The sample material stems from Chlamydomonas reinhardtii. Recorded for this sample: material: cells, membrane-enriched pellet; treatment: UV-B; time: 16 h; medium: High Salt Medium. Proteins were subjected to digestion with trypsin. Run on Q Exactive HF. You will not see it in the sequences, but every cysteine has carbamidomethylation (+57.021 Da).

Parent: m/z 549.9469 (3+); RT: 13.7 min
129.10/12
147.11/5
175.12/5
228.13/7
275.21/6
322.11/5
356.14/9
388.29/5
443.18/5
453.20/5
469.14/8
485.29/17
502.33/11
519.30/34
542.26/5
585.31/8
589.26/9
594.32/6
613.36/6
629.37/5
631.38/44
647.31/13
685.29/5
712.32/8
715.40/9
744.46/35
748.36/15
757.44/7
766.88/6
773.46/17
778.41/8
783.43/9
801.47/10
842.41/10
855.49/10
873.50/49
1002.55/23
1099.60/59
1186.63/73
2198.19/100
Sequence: VQSM(+15.99)SPEEIENLKK
Assignment confidence: 99%
Elemental formula: C69H118N18O26S | Precursor error: +0.2 ppm | Explained intensity: 53% | Backbone bonds with an ion: 11 of 13 | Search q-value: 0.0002 | From protein: Eukaryotic translation initiation factor 3 subunit L (CHLRE_17g697450v5, A0A2K3CNQ0) | Location: 142-155 | Measured neutral mass: 1646.819 Da | Order not fixed by the main ion series: V1-Q2, S3-M4
Labelled peaks: 1186.63 = y10; 1099.60 = y9; 873.50 = y7; 631.38 = y5; 744.46 = y6; 1002.55 = y8; 129.10 = y1-H2O; 502.33 = y4; 855.49 = y7-H2O; 356.14 = int PEE; 712.32 = int PEEIEN; 228.13 = b2; 275.21 = y2; 322.11 = int SM(+15.99)S; 388.29 = y3; 147.11 = y1; 443.18 = int SPEE